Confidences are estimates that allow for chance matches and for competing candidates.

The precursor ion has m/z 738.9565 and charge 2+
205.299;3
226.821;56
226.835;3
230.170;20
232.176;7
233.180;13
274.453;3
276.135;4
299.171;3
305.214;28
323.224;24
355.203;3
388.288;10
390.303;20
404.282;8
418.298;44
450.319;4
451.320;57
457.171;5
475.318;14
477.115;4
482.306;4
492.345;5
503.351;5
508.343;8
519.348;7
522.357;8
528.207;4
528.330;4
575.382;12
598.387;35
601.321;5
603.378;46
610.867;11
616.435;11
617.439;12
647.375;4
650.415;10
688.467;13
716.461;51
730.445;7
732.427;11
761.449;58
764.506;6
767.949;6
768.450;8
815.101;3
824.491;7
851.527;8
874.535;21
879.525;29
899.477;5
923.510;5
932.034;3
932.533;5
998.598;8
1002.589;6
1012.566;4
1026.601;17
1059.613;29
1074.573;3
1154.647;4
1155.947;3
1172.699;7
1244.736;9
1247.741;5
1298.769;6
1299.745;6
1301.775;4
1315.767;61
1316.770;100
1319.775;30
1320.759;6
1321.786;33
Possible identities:
1) [TMTpro]-LGQIYFK[TMTpro] 0.99
PTMs: a TMTpro tag on the N-terminus and a TMTpro tag on K7
Monoisotopic mass: 1475.8997 Da
Precursor error: -0.9 ppm
Share of listed intensity explained: 46%
Backbone bonds with an ion: 6 of 6
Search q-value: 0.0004
Source protein: Tetratricopeptide repeat protein (Bd3409, Q6MHX5)
Organism: Bdellovibrio bacteriovorus
Observed mass: 1475.898 Da
Order taken from the database: none
Fragment assignments: 299.171 is int(GQI), 305.214 is tag ion, 390.303 is a(1), 418.298 is b(1), 451.320 is y(1), 475.318 is b(2), 575.382 is a(3), 598.387 is y(2), 603.378 is b(3), 688.467 is a(4), 716.461 is b(4), 730.445 is prec-17^2+, 761.449 is y(3), 851.527 is a(5), 874.535 is y(4), 879.525 is b(5), 998.598 is a(6), 1002.589 is y(5), 1026.601 is b(6), 1059.613 is y(6)

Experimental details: organism=Bdellovibrio bacteriovorus HD100. Sample details: strain: HD100 and K-12 MG1655; material: cell pellet; genotype: wild type; medium: Ca/HEPES buffer. The peptides result from digestion with trypsin. Run on Orbitrap Fusion Lumos.